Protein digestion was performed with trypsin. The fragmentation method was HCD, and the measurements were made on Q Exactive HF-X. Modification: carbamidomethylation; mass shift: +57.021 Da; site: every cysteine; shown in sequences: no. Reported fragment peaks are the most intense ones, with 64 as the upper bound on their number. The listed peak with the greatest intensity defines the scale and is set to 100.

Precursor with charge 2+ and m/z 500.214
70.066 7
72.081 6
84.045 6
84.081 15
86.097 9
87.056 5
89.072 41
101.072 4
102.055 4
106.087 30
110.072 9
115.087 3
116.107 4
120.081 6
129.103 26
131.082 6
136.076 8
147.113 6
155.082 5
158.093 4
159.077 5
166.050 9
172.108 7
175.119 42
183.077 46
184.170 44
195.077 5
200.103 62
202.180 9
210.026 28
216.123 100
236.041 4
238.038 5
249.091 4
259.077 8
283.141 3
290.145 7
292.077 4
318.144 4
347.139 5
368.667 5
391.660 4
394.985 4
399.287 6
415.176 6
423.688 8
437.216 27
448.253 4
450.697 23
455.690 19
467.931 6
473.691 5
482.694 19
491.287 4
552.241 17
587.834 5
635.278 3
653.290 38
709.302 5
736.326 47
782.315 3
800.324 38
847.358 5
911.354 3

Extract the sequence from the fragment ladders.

From precursor m/z 500.214 and charge 2+, the neutral mass comes to 998.413 Da.

Here is the y series, read from the C-terminus and starting from water plus a proton (19.018):
y1 175.119: +156.101 = R
y2 290.145: +115.026 = D
y3 437.216: +147.071 = F
y4 552.241: +115.025 = D
y5 653.290: +101.049 = T
y6 800.324: +147.034 = M(+15.99)
Between the last y ion and the whole peptide (MH+): 199.10 = a gap that could be A + Q

The b series goes from the N-terminus, and its starting value is a proton (1.007):
b2 200.103: +199.096 = a gap that could be A + Q
b3 347.139: +147.036 = M(+15.99)

Together the steps give [199.096 Da]M[Oxidation]TDFDR, with each open stretch written as its mass.

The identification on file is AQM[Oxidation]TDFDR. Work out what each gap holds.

199.096: AQ, 199.096 by calculation
Total: 998.413 Da calculated, 998.413 Da from the precursor.

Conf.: confident
Matched peaks: imm(Q-NH3) (84.045); imm(Q) (101.072); imm(F) (120.081); y1-NH3+ (158.093); a2+ (172.108); y1+ (175.119); b2-NH3+ (183.077); b2+ (200.103); b3-CH4SO+ (283.141); y2+ (290.145); y5-H2O++ (318.144); b3+ (347.139); y6-H2O++ (391.660); y3+ (437.216); y7-H2O++ (455.690); y4+ (552.241); y5-H2O+ (635.278); y5+ (653.290); y6-CH4SO+ (736.326); y6-H2O+ (782.315); y6+ (800.324); y7-NH3+ (911.354)